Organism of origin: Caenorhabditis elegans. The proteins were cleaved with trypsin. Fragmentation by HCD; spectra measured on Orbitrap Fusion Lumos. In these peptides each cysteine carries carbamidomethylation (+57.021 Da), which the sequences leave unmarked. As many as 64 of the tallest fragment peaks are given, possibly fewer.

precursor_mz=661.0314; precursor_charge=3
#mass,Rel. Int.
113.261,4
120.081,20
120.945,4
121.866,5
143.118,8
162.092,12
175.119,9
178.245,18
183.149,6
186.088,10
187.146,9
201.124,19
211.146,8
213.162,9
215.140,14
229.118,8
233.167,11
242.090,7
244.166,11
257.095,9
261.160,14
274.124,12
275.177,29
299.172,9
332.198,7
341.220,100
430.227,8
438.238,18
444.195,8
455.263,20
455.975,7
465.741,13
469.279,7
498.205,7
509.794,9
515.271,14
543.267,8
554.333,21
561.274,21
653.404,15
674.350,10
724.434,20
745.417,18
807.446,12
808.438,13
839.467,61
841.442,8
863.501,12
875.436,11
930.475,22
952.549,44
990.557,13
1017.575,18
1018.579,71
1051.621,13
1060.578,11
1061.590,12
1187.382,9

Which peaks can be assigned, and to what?
244.166  y2
341.220  y3
455.263  y4
554.333  y5
653.404  y6
724.434  y7
839.467  y8
952.549  y9
1051.621  y10
274.124  b2
561.274  b5
674.350  b6
930.475  b9
438.238  y4-NH3
444.195  b4-H2O
543.267  b5-H2O
186.088  int GQ
201.124  int TV
213.162  int VL
229.118  int ID
299.172  int LGQ

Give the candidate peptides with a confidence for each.
1) LCSTVLGQAVIDAVVNPPK | 99%

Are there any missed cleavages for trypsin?
None were missed.

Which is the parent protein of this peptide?
alanine transaminase (C32F10.8, O01685), residues 356 to 374.

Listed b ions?
b2, b5, b6 and b9.